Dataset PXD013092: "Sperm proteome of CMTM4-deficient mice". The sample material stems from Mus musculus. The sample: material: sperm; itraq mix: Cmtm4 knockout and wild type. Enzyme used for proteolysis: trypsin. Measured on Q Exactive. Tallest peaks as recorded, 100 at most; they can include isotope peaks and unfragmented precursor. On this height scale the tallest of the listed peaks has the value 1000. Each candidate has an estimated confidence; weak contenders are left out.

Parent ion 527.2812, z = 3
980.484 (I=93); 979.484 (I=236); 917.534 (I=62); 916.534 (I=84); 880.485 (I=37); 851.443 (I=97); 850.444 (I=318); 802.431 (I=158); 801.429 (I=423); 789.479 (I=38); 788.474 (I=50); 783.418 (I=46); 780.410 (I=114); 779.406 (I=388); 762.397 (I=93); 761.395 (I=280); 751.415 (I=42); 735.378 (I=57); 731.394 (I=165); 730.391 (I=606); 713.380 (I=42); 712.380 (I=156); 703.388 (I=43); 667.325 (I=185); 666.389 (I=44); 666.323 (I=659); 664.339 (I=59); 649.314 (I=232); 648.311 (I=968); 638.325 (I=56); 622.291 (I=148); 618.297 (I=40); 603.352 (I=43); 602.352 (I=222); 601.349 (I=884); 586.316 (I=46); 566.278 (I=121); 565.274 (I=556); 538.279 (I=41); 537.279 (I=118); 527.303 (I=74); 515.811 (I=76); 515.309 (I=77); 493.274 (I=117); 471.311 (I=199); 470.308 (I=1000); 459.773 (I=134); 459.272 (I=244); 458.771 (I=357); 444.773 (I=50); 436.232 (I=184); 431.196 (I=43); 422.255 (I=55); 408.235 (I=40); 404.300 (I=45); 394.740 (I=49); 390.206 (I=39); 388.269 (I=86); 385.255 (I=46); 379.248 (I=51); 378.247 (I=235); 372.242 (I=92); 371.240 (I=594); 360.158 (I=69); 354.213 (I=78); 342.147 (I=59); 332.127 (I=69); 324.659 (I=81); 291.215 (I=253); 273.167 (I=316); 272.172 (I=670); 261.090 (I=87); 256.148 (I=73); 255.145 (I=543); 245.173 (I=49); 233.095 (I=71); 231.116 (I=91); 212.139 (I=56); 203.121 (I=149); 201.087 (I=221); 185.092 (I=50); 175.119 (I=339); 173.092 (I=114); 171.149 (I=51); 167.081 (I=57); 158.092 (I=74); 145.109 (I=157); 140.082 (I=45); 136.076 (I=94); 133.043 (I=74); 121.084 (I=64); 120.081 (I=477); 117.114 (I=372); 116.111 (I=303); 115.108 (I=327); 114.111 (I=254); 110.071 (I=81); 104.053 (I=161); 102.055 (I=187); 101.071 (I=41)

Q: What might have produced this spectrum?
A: {"(+144.10)-QYETLAEMVVPR": "very high"}

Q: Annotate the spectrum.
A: 470.308 is y4 | 648.311 is b4-H2O | 601.349 is y5 | 272.172 is y2 | 666.323 is b4 | 730.391 is y6 | 371.240 is y3 | 565.274 is b3 | 255.145 is y2-NH3 | 801.429 is y7 | 779.406 is b5 | 117.114 is reporter | 175.119 is y1 | 115.108 is reporter | 850.444 is b6 | 273.167 is b1 | 116.111 is reporter | 761.395 is b5-H2O | 114.111 is reporter | 979.484 is b7 | 649.314 is b4-H2O isotope | 602.352 is y5 isotope | 201.087 is int(AE) | 471.311 is y4 isotope | 102.055 is imm(E) | 667.325 is b4 isotope | 436.232 is b2 | 731.394 is y6 isotope | 104.053 is imm(M) | 802.431 is y7 isotope | 145.109 is cleaved tag | 712.380 is y6-H2O | 203.121 is int(MV-CO) | 566.278 is b3 isotope | 537.279 is a3 | 780.410 is b5 isotope | 173.092 is int(AE-CO) | 851.443 is b6 isotope | 136.076 is imm(Y) | 762.397 is b5-H2O isotope | 980.484 is b7 isotope | 372.242 is y3 isotope | 231.116 is int(MV) | 261.090 is int(EM) | 354.213 is y3-NH3 | 158.092 is y1-NH3 | 256.148 is y2-NH3 isotope | 233.095 is int(EM-CO) | 360.158 is int(EMV) | 332.127 is int(AEM) | 342.147 is int(EMV-H2O) | 638.325 is a4 | 245.173 is a1 | 783.418 is y7-H2O | 603.352 is y5 2nd isotope | 431.196 is int(AEMV) | 713.380 is y6-H2O isotope | 751.415 is a5 | 101.071 is imm(Q) | 538.279 is a3 isotope | 408.235 is a2

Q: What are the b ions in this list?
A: b1, b2, b3, b4, b5, b6 and b7.